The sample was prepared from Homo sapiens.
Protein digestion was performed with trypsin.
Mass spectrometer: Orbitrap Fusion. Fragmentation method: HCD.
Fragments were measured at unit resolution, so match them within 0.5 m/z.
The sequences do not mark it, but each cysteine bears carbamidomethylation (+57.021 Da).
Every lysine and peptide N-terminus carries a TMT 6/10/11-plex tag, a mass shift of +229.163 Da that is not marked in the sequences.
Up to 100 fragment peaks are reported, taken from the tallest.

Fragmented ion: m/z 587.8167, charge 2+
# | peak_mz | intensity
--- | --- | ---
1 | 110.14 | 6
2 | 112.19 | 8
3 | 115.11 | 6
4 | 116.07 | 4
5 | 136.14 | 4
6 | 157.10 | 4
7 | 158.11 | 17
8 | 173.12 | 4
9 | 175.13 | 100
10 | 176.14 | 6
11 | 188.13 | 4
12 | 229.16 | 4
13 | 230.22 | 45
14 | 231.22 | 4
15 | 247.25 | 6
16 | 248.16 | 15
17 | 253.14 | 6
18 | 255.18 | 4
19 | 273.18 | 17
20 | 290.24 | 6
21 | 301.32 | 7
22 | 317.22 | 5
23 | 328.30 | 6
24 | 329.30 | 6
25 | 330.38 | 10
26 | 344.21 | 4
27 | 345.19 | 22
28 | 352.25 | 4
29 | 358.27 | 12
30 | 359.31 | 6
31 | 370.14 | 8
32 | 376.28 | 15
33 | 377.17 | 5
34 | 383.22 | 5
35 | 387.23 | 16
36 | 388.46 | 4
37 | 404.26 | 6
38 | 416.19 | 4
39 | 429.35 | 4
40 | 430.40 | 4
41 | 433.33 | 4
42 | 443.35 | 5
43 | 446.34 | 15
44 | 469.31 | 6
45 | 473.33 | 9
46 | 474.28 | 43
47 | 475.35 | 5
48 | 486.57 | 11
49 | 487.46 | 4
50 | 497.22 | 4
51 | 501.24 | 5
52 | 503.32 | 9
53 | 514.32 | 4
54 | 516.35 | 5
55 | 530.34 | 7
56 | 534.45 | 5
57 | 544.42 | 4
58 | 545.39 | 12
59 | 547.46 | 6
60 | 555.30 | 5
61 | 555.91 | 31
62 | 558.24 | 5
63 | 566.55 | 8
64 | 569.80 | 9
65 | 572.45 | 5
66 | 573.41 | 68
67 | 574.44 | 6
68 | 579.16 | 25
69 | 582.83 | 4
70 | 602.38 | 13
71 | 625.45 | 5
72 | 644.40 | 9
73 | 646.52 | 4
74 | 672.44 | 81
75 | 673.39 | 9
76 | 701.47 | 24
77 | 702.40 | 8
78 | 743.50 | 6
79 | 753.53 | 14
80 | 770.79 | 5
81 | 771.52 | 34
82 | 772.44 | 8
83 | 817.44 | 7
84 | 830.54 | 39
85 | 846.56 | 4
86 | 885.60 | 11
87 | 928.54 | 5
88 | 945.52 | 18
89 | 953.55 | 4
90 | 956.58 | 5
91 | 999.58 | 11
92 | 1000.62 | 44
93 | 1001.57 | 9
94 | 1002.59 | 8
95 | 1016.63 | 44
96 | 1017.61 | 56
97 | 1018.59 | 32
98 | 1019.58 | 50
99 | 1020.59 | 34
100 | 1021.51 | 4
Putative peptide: DEVVVNDR, 0.99
PTMs: only the fixed ones | Elemental formula: C46[13C]4H84N13[15N]O18 | Matched intensity: 51% | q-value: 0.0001 | Source protein: Tissue alpha-L-fucosidase (FUCA1, P04066) | Species: Homo sapiens | Precursor neutral mass: 1173.619 Da | Residues the ladder does not order: none
Interpreted peaks:
158.11: y1-NH3
175.13: y1
273.18: y2-NH3
290.24: y2
317.22: a1
345.19: b1
387.23: y3-NH3
404.26: y3
446.34: a2
474.28: b2
475.35: b2+i
503.32: y4
545.39: a3
555.30: b3-H2O
573.41: b3
574.44: b3+i
579.16: parent-H2O²⁺
602.38: y5
644.40: a4
672.44: b4
673.39: b4+i
701.47: y6
702.40: y6+i
743.50: a5
753.53: b5-H2O
771.52: b5
772.44: b5+i
830.54: y7
885.60: b6
1000.62: b7
1001.57: b7+i